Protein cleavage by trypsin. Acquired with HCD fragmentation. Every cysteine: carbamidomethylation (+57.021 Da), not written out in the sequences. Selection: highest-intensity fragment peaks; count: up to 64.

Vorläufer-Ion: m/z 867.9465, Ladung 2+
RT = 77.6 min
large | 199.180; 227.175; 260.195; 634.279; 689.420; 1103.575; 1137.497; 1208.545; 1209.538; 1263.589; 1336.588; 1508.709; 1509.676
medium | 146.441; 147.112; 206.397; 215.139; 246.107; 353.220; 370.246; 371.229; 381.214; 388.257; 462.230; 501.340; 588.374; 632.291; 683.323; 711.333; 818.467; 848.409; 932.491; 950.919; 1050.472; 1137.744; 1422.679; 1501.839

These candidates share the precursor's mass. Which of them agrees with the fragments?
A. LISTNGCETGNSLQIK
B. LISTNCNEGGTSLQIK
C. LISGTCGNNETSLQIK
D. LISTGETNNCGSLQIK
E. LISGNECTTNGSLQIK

The answer is C. Matched b and y ions stand at 8 for A, 10 for B, 15 for C, 10 for D and 9 for E.

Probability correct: 90%
Labelled peaks: 147.112 is y1+, 260.195 is y2+, 388.257 is y3+, 501.340 is y4+, 588.374 is y5+, 689.420 is y6+, 818.467 is y7+, 932.491 is y8+, 1103.575 is y10+, 1263.589 is y11+, 632.291 is y11++, 711.333 is y13++, 1508.709 is y14+, 227.175 is b2+, 371.229 is b4+, 370.246 is y3-H2O+, 353.220 is b4-H2O+, 199.180 is a2+, 246.107 is internal-SGT